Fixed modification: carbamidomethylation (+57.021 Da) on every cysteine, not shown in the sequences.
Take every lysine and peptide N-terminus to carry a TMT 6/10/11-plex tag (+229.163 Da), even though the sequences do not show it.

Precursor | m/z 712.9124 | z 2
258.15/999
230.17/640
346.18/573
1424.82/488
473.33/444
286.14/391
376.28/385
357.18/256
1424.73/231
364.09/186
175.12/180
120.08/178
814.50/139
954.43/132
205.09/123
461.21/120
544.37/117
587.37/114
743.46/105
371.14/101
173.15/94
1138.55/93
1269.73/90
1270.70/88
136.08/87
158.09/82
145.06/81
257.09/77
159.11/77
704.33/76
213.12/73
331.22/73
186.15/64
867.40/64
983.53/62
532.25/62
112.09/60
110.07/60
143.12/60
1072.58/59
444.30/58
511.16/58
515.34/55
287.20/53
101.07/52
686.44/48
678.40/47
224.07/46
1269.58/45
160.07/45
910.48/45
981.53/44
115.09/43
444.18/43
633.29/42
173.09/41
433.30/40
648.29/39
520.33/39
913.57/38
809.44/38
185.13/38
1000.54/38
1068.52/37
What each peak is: 230.17 [tag ion], 331.22 [b1], 376.28 [y1], 433.30 [y2], 444.30 [b2], 515.34 [b3], 520.33 [y3], 678.40 [y5], 809.44 [y6], 910.48 [y7], 981.53 [y8], 1424.82 [p]
Likeliest peptide: TLATMSASGK
Confidence in the match: 0.90
Mods: only the fixed ones; Monoisotopic mass: 1423.8110 Da; Precursor error: -0.6 ppm; Intensity explained: 23%; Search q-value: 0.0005; Source protein: Acetylornithine aminotransferase (argD, Q0K7C1); Organism: Cupriavidus necator

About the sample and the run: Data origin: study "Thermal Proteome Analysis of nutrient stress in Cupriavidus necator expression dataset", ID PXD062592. In terms of species, the sample is from Cupriavidus necator H16. enzyme=trypsin. The experiment used Q Exactive as its mass spectrometer. Fragment peaks have been charge-reduced to 1+ wherever their charge could be determined.